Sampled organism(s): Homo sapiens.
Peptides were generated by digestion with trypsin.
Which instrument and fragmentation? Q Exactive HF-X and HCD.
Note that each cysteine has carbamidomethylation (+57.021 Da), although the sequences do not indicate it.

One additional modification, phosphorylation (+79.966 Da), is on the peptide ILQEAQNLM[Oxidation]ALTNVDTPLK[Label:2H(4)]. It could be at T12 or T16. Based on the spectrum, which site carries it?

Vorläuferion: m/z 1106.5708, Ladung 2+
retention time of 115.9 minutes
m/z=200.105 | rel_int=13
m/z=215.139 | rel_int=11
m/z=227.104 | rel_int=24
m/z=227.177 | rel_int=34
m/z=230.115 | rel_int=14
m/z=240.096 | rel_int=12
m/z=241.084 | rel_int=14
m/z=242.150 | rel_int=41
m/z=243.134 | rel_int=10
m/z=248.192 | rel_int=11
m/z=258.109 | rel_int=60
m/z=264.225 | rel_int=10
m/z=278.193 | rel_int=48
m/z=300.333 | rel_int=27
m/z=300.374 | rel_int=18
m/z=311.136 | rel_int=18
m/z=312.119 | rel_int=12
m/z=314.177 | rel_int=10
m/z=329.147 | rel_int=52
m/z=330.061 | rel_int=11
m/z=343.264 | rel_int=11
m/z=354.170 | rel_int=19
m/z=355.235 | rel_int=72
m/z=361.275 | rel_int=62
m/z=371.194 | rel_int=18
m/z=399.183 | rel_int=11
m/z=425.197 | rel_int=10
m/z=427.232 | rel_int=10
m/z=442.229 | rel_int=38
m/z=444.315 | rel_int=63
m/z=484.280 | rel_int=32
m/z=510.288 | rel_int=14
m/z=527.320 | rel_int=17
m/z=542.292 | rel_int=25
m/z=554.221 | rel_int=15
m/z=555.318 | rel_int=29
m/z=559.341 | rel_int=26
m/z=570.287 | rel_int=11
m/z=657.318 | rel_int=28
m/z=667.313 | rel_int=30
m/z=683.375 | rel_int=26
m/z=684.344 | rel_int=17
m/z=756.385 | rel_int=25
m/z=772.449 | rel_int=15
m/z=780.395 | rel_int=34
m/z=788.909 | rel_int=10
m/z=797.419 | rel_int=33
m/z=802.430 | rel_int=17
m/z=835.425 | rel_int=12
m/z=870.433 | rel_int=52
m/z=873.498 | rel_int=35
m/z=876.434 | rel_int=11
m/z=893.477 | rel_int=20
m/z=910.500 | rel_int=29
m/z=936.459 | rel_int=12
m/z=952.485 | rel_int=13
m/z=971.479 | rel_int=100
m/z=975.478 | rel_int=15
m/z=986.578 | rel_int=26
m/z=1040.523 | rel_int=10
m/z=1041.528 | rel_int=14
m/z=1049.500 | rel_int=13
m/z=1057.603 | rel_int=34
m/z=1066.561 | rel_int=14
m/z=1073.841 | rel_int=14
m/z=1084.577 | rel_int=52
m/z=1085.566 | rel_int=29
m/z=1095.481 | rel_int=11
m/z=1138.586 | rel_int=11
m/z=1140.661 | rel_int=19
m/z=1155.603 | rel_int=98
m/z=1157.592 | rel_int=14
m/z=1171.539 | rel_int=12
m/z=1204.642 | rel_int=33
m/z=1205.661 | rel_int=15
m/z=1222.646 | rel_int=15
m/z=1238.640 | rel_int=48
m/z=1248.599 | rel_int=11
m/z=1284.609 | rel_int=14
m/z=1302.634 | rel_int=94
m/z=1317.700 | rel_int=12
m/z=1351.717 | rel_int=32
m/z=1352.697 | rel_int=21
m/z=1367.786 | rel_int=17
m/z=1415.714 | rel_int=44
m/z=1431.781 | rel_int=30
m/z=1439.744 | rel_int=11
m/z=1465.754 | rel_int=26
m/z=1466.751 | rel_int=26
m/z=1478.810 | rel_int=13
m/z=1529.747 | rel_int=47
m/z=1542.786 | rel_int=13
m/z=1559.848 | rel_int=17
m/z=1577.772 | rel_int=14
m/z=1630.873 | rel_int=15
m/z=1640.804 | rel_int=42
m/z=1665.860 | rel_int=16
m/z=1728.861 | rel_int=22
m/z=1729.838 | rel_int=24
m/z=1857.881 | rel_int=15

Answer: T16 (ILQEAQNLM[Oxidation]ALTNVDT[Phospho]PLK[Label:2H(4)]). Fits T16, not T12: y(4) at 542.292, y(5) at 657.318 and y(7) at 870.433.

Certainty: very strong, 99%
Labelled peaks:
200.105 → AQ internal
215.139 → LT internal
227.177 → b(2)
230.115 → QE-CO internal
242.150 → LQ internal
258.109 → QE internal
264.225 → y(2)
311.136 → QEA-H2O internal
329.147 → QEA internal
343.264 → y(3)-H2O
355.235 → b(3)
361.275 → y(3)
371.194 → LQE internal
427.232 → AQNL internal
442.229 → LQEA internal
444.315 → y(4)-H3PO4
484.280 → b(4)
527.320 → a(5)
542.292 → y(4)
555.318 → b(5)
559.341 → y(5)-H3PO4
657.318 → y(5)
683.375 → b(6)
756.385 → y(6)
772.449 → y(7)-H3PO4
780.395 → b(7)-NH3
797.419 → b(7)
870.433 → y(7)
873.498 → y(8)-H3PO4
893.477 → b(8)-NH3
910.500 → b(8)
971.479 → y(8)
986.578 → y(9)-H3PO4
1040.523 → b(9)-NH3
1041.528 → y(18)-NH3++
1066.561 → y(9)-H2O
1084.577 → y(9)
1138.586 → y(10)-NH3
1155.603 → y(10)
1204.642 → y(11)-H3PO4
1238.640 → y(11)-CH4SO
1284.609 → y(11)-H2O
1302.634 → y(11)
1351.717 → y(12)-CH4SO
1415.714 → y(12)
1431.781 → y(13)-H3PO4
1439.744 → b(13)-NH3
1529.747 → y(13)
1559.848 → y(14)-H3PO4
1630.873 → y(15)-H3PO4
1640.804 → y(14)-NH3
1728.861 → y(15)
1857.881 → y(16)